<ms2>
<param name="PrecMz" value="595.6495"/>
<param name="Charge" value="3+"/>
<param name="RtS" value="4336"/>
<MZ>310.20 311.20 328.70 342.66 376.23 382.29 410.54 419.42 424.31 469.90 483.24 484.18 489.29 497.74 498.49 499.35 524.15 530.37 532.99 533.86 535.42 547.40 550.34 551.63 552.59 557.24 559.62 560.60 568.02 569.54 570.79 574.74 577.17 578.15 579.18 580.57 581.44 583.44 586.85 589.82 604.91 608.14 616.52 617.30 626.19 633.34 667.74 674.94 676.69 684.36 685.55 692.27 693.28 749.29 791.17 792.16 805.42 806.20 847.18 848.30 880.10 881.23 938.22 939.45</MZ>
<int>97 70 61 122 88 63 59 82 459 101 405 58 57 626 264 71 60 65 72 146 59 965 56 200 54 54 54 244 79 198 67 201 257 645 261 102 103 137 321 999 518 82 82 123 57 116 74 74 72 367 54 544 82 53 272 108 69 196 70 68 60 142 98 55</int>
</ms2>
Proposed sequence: [+229.1629]-HGFIYFVDGTMIR (confidence 0.99)
Modified residues: a TMT 6/10/11-plex tag on the N-terminus; Chemical formula: C81[13C]4H126N19[15N]O20S; Monoisotopic mass: 1783.9283 Da; Precursor mass error: -0.9 ppm; Share of listed intensity explained: 55%; Protein: Teneurin-1 (Tenm1, Q9WTS4); Precursor neutral mass: 1783.927 Da
Identified fragments:
- 342.66: b4(2+)
- 419.42: y3
- 424.31: b2 or b5(2+)
- 469.90: y8(2+)
- 497.74: b6(2+)
- 547.40: b7(2+)
- 551.63: y9(2+)
- 577.17: y5
- 589.82: p-H2O(3+)
- 604.91: b8(2+)
- 608.14: y10(2+)
- 633.34: b9(2+)
- 684.36: b4
- 685.55: b4+i
- 692.27: y6
- 693.28: y6+i
- 749.29: b11(2+)
- 791.17: y7
- 792.16: y7+i
- 806.20: b12(2+)
- 938.22: y8

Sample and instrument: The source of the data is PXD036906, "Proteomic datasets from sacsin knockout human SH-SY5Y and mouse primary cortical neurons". The origin of the sample is Mus musculus. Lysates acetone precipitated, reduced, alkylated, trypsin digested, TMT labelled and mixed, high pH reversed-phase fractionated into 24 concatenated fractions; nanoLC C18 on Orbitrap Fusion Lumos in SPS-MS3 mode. Digestion of the proteins employed trypsin. Fragmentation by CID. MS2 resolution: low (0.5 m/z tolerance).